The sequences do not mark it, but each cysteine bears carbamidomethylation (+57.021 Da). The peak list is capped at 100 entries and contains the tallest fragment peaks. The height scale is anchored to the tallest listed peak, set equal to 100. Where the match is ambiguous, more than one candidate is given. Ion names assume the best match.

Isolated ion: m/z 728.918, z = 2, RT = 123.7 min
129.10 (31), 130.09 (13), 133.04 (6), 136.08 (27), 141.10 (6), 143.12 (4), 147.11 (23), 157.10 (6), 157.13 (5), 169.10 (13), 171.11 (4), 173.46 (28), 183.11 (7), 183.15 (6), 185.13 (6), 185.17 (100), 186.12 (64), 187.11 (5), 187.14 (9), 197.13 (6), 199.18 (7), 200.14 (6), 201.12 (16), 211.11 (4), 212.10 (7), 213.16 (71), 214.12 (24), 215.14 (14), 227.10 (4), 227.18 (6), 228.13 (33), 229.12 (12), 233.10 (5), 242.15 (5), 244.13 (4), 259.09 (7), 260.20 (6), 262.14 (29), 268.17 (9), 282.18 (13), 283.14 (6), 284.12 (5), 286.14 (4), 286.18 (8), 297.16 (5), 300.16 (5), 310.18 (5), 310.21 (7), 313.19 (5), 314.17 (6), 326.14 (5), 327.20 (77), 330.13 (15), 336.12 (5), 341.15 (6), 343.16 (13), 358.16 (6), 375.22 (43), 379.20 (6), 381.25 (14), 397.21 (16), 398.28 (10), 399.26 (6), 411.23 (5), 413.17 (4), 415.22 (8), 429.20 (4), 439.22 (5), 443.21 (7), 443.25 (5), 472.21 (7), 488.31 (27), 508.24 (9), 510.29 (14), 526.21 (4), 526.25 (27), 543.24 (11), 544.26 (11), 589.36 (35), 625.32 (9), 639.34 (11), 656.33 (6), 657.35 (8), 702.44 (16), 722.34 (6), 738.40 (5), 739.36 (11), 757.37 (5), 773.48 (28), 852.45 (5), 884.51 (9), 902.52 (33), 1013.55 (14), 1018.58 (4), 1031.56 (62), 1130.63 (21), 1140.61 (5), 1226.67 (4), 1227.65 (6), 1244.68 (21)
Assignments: {"129.10": "y1-H2O+", "130.09": "y1-NH3+", "147.11": "y1+", "157.13": "internal AL-CO", "185.13": "internal AL", "185.17": "a2+", "186.12": "internal NV-CO", "187.14": "internal LT-CO", "197.13": "internal LT-H2O", "199.18": "internal IL-CO", "200.14": "internal LN-CO", "201.12": "internal VE-CO", "211.11": "internal VE-H2O", "213.16": "b2+", "214.12": "internal NV", "215.14": "internal LT", "227.18": "internal IL", "228.13": "internal LN", "229.12": "internal VE", "244.13": "y2-H2O+", "259.09": "internal EE", "262.14": "y2+", "268.17": "internal ALT-H2O", "286.18": "internal ALT", "310.18": "b3-NH3+", "314.17": "internal EAL", "327.20": "b3+", "330.13": "internal EEA", "343.16": "internal NVE", "358.16": "internal VEE", "375.22": "y3+", "399.26": "internal ALTI", "415.22": "internal EALT", "429.20": "internal VEEA", "443.21": "internal EEAL", "443.25": "y8-NH3++", "472.21": "internal NVEE", "488.31": "y4+", "589.36": "y5+", "702.44": "y6+", "773.48": "y7+", "884.51": "y8-H2O+", "902.52": "y8+", "1013.55": "y9-H2O+", "1031.56": "y9+", "1130.63": "y10+", "1226.67": "y11-H2O+", "1227.65": "y11-NH3+", "1244.68": "y11+"}
ID: VLNVEEALTILDK, probability 99%
Chemical formula: C65H113N15O22
Bonds covered: 11 of 12
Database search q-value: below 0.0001
Protein: PH domain-containing protein (HMPREF0397_0053, D5RA18)
Taxon: Fusobacterium nucleatum
Observed mass: 1455.821 Da

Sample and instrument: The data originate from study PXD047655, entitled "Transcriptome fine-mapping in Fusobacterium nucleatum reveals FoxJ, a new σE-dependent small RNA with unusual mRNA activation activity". Sample origin: Fusobacterium nucleatum subsp. nucleatum ATCC 23726. The digesting enzyme was trypsin. Fragmentation: HCD; instrument: Orbitrap Fusion.